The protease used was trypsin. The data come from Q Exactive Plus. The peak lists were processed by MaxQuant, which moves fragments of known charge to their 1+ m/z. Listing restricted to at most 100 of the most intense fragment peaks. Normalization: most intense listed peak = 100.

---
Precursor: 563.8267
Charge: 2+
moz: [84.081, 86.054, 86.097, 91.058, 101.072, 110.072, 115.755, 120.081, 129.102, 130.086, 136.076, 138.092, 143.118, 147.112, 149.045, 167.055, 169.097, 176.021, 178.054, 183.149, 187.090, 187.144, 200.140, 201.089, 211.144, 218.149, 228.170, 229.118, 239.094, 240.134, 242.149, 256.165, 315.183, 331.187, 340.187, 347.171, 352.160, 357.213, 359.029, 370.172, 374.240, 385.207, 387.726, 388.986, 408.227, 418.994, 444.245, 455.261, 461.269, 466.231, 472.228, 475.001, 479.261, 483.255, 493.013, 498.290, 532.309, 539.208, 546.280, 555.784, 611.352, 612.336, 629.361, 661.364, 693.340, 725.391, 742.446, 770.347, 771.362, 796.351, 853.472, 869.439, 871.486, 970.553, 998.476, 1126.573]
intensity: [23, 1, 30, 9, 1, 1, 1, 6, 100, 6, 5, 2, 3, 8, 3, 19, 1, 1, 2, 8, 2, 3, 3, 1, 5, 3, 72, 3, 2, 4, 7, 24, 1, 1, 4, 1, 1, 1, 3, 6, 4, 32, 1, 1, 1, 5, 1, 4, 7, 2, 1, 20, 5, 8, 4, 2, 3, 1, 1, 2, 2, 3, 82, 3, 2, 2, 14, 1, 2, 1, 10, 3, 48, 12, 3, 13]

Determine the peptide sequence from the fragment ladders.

The neutral mass calculated from the precursor m/z 563.8267 and charge 2+ is 1125.639 Da.

For the y series, read from the C-terminus and start from water plus a proton (19.018):
y1 147.112: +128.094 = K
y3 374.240: +227.128 = a gap that could be A + R, or L/I + N, or Q + V
y4 461.269: +87.029 = S
y5 532.309: +71.040 = A
y6 629.361: +97.052 = P
y7 742.446: +113.085 = L/I
y8 871.486: +129.040 = E
y9 970.553: +99.067 = V
Step from the last y ion to MH+: 156.09 = a gap that could be R, or G + V

Starting from a proton (1.007), the b series reads from the N-terminus:
b2 256.165: +255.158 = a gap that could be R + V
b3 385.207: +129.042 = E
b4 498.290: +113.083 = L/I

Result: [156.09]VELPAS[227.128]K, incomplete where a mass is shown. L stands for leucine or isoleucine, which have the same mass.

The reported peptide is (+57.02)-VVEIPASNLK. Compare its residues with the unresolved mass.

(+57.02)-V weighs 156.090, for the gap of 156.09.
NL weighs 227.127, for the gap of 227.128.
Calculated mass 1125.639 Da; observed 1125.639 Da.

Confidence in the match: high
Explained peaks:
a1: 129.102
y6: 629.361
a2: 228.170
y8: 871.486
b3: 385.207
imm L/I: 86.097
b2: 256.165
imm K-NH3: 84.081
y7: 742.446
y9: 970.553
y8-H2O: 853.472
int. PASNL: 483.255
y1: 147.112
int. IP-CO: 183.149
y4: 461.269
y1-NH3: 130.086
int. PASN: 370.172
int. IP: 211.144
int. EIP: 340.187
y3: 374.240
y6-NH3: 612.336
y5: 532.309
int. VE: 229.118
y6-H2O: 611.352
b4: 498.290
y4-NH3: 444.245
y6++: 315.183
a3: 357.213
int. PA: 169.097